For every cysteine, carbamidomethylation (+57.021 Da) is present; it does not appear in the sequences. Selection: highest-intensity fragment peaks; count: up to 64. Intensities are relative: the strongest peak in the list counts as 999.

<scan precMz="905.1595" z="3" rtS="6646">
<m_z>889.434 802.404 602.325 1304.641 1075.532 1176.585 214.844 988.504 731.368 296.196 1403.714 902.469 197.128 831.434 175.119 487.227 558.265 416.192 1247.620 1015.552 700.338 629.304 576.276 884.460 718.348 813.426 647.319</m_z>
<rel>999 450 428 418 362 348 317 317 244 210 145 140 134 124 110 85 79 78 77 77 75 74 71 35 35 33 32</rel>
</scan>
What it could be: {"SFAGAAAAALALPVVVGATSVSAEGAEVAR": "99%"}
Modified residues: none | Elemental formula: C119H197N33O39 | Calculated monoisotopic mass: 2712.4446 Da | Precursor error: +4.4 ppm | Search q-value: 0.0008 | Measured neutral mass: 2712.457 Da | Order not shown by the fragments: S1-A7, P13-V15, G25-A29
Fragment assignments:
175.119: y1
602.325: y6
731.368: y7
802.404: y8
889.434: y9
988.504: y10
1075.532: y11
1176.585: y12
1247.620: y13
1304.641: y14
1403.714: y15
576.276: b7
647.319: b8
718.348: b9
831.434: b10
902.469: b11
1015.552: b12
416.192: b5-H2O
487.227: b6-H2O
558.265: b7-H2O
629.304: b8-H2O
700.338: b9-H2O
813.426: b10-H2O
884.460: b11-H2O
197.128: internal-PV
296.196: internal-PVV

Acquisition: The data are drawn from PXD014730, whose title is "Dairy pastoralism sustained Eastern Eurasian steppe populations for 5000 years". Conditions of this sample: organism: Homo sapiens (ancient); material: dental calculus; extract: demineralized, SP3 protein extraction. The protein sample was treated with trypsin for digestion. Instrument: Q Exactive.